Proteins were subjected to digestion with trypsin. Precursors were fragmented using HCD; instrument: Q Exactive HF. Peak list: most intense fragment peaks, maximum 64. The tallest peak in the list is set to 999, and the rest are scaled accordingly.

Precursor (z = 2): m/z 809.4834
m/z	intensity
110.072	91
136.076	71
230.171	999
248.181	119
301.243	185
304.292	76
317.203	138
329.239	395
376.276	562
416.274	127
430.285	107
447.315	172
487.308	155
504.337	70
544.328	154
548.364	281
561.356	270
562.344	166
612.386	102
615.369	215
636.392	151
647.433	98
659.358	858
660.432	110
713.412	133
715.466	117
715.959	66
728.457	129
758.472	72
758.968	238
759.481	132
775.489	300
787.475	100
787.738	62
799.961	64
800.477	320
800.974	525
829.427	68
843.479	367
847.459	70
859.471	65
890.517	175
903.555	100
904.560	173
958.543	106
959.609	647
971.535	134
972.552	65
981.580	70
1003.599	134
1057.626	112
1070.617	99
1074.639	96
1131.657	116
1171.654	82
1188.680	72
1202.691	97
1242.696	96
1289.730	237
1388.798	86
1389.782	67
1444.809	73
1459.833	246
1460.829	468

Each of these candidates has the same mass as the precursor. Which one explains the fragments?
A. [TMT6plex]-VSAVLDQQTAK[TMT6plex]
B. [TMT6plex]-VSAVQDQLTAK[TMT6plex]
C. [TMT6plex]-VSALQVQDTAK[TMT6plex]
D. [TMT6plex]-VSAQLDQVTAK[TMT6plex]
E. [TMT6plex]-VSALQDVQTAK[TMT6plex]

Candidate D. b and y ions with a match: 12 for A, 12 for B, 14 for C, 20 for D and 16 for E.

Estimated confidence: confident, 99%
Assignments:
intact tag 230.171
y1 376.276
p-NH3++ 800.974
b1 329.239
b6 843.479
p-H2O++ 800.477
y5 775.489
y3 548.364
y10 1289.730
b4 615.369
a1 301.243
y6 890.517
y2 447.315
b3 487.308
b7 971.535
y7 1003.599
b5 728.457
b2 416.274
y8 1131.657
y2-NH3 430.285
b8 1070.617
y4 647.433
y9 1202.691
b10 1242.696
b9 1171.654
y5-NH3 758.472